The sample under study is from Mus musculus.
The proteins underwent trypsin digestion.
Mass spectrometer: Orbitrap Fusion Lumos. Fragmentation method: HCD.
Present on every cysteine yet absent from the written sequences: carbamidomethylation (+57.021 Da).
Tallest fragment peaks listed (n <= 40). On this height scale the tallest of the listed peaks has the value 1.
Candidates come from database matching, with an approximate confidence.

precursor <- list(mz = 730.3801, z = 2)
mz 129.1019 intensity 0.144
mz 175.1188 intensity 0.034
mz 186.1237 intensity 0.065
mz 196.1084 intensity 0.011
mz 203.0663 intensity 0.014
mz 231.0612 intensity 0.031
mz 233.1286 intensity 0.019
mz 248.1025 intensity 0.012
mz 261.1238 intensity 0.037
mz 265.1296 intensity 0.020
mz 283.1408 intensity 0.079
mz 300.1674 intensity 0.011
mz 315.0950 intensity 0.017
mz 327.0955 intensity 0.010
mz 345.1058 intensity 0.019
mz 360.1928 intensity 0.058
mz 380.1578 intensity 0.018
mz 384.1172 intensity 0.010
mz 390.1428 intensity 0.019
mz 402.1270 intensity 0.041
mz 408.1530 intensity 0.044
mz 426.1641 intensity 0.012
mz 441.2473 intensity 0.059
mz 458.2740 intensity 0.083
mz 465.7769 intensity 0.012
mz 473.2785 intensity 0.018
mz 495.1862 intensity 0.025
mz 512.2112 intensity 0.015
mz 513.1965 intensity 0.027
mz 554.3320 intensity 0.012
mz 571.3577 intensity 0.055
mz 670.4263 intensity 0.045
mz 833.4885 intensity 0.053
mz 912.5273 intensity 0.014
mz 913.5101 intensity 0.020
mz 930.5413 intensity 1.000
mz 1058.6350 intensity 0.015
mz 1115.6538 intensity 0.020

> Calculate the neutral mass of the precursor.
1458.746 Da, from (m/z − 1.00728) × 2.

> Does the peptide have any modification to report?
Modifications to report: none.

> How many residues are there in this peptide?
13 residues long.

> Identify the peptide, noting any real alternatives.
1) DDNGKPYVLPSVR, 99%

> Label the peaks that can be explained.
y8+ (930.5413), y4+ (458.2740), internal GK (186.1237), y4-NH3+ (441.2473), internal PYV (360.1928), y5+ (571.3577), y7+ (833.4885), y6+ (670.4263), b4+ (402.1270), internal PY (261.1238), y1+ (175.1188), b2+ (231.0612), b5-NH3+ (513.1965), y8-NH3+ (913.5101), y10+ (1115.6538), b3+ (345.1058), internal PY-CO (233.1286), internal PYVL (473.2785), b5-H2O+ (512.2112), y9+ (1058.6350), y8-H2O+ (912.5273), a2+ (203.0663), y5-NH3+ (554.3320), y8++ (465.7769), internal NGK (300.1674), b4-H2O+ (384.1172), b3-H2O+ (327.0955)

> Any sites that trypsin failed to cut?
Missed cleavages: none.

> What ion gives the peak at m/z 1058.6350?
It is y9+ at m/z 1058.6350: the last 9 residues (KPYVLPSVR), charge 1+.